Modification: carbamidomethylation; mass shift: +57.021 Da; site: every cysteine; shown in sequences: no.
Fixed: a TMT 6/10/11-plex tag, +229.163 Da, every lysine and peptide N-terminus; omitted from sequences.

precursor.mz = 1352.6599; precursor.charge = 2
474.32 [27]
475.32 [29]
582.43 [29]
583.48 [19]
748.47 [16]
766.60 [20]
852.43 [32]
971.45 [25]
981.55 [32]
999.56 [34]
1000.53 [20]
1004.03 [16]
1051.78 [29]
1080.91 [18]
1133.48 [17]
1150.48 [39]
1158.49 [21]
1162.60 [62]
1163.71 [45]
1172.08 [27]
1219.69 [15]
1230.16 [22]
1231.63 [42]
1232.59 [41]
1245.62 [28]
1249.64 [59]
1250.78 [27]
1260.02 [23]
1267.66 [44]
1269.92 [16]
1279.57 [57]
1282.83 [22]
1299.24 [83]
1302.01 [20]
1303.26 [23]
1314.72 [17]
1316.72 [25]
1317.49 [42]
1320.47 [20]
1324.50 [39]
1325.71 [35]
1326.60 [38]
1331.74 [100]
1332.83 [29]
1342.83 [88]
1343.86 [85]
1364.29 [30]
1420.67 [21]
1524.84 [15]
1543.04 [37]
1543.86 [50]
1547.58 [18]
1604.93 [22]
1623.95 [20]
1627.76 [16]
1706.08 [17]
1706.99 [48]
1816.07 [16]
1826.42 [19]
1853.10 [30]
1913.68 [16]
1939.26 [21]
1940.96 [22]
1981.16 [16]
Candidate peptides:
  EDGSFSFYSLPSGGYTVVPFYR - 0.90
Modified residues: only the fixed ones; Molecular formula: C125[13C]4H179N26[15N]O37; Theoretical neutral mass: 2703.3060 Da; Precursor mass error: -0.3 ppm; Bonds covered: 8 of 21; From protein: BOS complex subunit NOMO1 (Nomo1, Q6GQT9); Location: 267-288; Species: Mus musculus; Stretches of unproven order: E1-D2, G3-S6, S12-V18, P19-R22
Peaks accounted for: {"y(4)": 582.43, "y(11)": 1245.62, "y(12)": 1342.83, "y(14)": 1543.04, "y(15)": 1706.08, "y(16)": 1853.10, "b(2)": 474.32, "b(6)": 852.43, "b(7)": 999.56, "b(8)": 1162.60, "b(9)": 1249.64, "y(14)-H2O": 1524.84, "b(7)-H2O": 981.55, "b(9)-H2O": 1231.63, "a(7)": 971.45, "b(7)+i": 1000.53, "b(8)+i": 1163.71, "b(9)+i": 1250.78}

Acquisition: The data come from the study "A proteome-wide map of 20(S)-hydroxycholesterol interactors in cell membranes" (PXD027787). Sample origin: Mus musculus. Protease: trypsin. Fragmentation was done with CID. Expect fragment mass errors of up to 0.5 m/z.